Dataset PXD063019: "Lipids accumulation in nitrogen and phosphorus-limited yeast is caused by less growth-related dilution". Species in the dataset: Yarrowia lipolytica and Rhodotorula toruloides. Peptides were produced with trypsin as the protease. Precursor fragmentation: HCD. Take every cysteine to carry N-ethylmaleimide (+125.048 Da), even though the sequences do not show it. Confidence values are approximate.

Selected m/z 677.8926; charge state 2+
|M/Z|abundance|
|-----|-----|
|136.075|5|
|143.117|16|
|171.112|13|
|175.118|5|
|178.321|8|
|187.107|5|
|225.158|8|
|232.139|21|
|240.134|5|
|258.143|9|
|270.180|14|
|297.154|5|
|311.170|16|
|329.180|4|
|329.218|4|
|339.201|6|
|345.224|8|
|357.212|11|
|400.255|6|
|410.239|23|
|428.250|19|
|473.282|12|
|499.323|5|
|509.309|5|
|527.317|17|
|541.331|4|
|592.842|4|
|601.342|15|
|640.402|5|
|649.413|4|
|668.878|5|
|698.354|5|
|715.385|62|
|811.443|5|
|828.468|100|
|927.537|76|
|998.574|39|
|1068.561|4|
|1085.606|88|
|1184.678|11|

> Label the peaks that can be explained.
143.117,a2+
171.112,b2+
175.118,y1+
187.107,int(VS)
232.139,y2+
240.134,int(VSA-H2O)
258.143,int(VSA)
270.180,b3+
329.218,a4+
339.201,b4-H2O+
345.224,y3+
357.212,b4+
400.255,a5+
410.239,b5-H2O+
428.250,b5+
473.282,y4+
499.323,a6+
509.309,b6-H2O+
527.317,b6+
592.842,y11++
601.342,y5+
640.402,b7+
698.354,y6-NH3+
715.385,y6+
811.443,y7-NH3+
828.468,y7+
927.537,y8+
998.574,y9+
1085.606,y10+
1184.678,y11+

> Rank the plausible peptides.
GLVSAVINQQIGR, probability 99%

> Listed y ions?
y1, y2, y3, y4, y5, y6, y7, y8, y9, y10 and y11.

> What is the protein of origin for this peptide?
BY PROTMAP: gi|342321222|gb|EGU13157.1| Nucleoporin [Rhodotorula glutinis ATCC 204091] (FGENESH: predicted gene_12.65, A0A0K3CK19, Rhodotorula toruloides), residues 1382 to 1394 (shared; other genes: 3).

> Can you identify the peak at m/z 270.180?
The signal at m/z 270.180 is annotated b3+: the first 3 residues (GLV), charge 1+.

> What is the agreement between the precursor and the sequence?
Since the calculated m/z is 677.8937, the error works out to -1.6 ppm.